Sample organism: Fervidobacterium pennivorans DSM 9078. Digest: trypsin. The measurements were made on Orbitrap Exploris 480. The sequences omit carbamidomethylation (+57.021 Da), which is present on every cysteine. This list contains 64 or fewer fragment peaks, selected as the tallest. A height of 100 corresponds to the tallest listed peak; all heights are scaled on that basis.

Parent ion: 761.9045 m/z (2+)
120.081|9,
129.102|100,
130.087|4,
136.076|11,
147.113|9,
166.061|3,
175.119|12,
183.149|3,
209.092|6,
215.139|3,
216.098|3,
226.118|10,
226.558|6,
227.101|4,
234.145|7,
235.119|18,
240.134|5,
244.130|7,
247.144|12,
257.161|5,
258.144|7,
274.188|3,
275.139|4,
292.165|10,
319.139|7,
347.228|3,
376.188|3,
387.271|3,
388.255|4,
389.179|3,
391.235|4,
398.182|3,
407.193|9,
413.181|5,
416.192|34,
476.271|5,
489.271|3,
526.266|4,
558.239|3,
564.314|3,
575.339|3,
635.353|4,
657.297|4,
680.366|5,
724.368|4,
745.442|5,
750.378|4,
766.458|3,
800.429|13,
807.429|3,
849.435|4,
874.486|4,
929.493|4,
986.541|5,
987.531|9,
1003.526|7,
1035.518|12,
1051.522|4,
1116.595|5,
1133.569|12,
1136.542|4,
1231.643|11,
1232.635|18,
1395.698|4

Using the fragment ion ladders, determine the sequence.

Precursor (2+) at m/z 761.9045: neutral mass 1521.794 Da.

y ladder from the C-terminus, baseline water + proton = 19.018:
y1 147.113: +128.095 = K
y2 234.145: +87.032 = S
y3 347.228: +113.083 = L/I
y4 476.271: +129.043 = E
y5 575.339: +99.068 = V
y7 745.442: +170.103 = a gap that could be A + V, or G + L/I
y8 874.486: +129.044 = E
y9 1003.526: +129.040 = E
y11 1231.643: +228.117 = a gap that could be D + L/I, or E + V
What is left from the last y ion to MH+: 291.16 = a gap that could be K + Y

b series from the N-terminal end, starting value H+ (1.007):
b2 292.165: +291.158 = a gap that could be K + Y
b3 407.193: +115.028 = D

The complement of y 1003.526 lies 113.09 from b 407.193: L/I

That gives [291.158 Da]DLEE[170.103 Da]VELSK; these steps do not settle the rest. L = Leu or Ile.

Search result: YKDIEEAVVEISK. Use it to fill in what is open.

The gap of 291.158 is YK, calculated 291.158.
The gap of 170.103 is AV, calculated 170.106.
The whole peptide comes to 1521.793 Da, against 1521.794 measured.

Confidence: 0.99
Matched peaks: 129.10 -> y1-H2O | 130.09 -> y1-NH3 | 136.08 -> imm(Y) | 147.11 -> y1 | 234.15 -> y2 | 275.14 -> b2-NH3 | 292.17 -> b2 | 347.23 -> y3 | 389.18 -> b3-H2O | 407.19 -> b3 | 416.19 -> b7-H2O(2+) | 476.27 -> y4 | 575.34 -> y5 | 680.37 -> y12(2+) | 745.44 -> y7 | 874.49 -> y8 | 1003.53 -> y9 | 1231.64 -> y11